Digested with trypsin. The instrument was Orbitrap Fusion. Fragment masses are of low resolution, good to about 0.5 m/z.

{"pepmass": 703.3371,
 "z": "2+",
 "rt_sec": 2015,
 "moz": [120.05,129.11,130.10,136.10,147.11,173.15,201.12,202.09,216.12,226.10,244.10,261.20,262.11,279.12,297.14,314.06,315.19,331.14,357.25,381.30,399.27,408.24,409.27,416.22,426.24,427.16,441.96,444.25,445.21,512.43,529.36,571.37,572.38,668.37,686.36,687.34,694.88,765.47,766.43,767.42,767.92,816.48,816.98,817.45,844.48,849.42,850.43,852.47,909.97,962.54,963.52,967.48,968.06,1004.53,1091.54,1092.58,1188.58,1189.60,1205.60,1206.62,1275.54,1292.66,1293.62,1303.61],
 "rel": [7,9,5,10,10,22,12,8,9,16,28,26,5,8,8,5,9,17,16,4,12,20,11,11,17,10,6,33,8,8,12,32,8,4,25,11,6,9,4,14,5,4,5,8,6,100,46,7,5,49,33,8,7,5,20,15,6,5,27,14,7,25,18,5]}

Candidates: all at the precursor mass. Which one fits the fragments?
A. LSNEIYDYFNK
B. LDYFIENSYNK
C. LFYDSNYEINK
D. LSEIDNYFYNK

Answer: A
Counting the matched b and y ions gives 13 for A, 3 for B, 3 for C and 7 for D.

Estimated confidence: 99%
Peak labels: {"147.11": "y_1 +K", "261.20": "y_2 +N", "408.24": "y_3 +F", "571.37": "y_4 +Y", "686.36": "y_5 +D", "849.42": "y_6 +Y", "962.54": "y_7 +I", "1091.54": "y_8 +E", "1205.60": "y_9 +N", "1292.66": "y_10 +S", "201.12": "b_2 +LS", "315.19": "b_3 +N", "444.25": "b_4 +E", "129.11": "y_1-H2O", "244.10": "y_2-NH3", "668.37": "y_5-H2O", "1188.58": "y_9-NH3", "1275.54": "y_10-NH3", "297.14": "b_3-H2O", "426.24": "b_4-H2O", "817.45": "b_7-H2O", "173.15": "a_2", "416.22": "a_4", "529.36": "a_5", "120.05": "immonium F", "136.10": "immonium Y", "445.21": "b_4 13C", "572.38": "y_4 13C", "687.34": "y_5 13C", "850.43": "y_6 13C", "963.52": "y_7 13C", "1092.58": "y_8 13C", "1189.60": "y_9-NH3 13C", "1206.62": "y_9 13C", "1293.62": "y_10 13C"}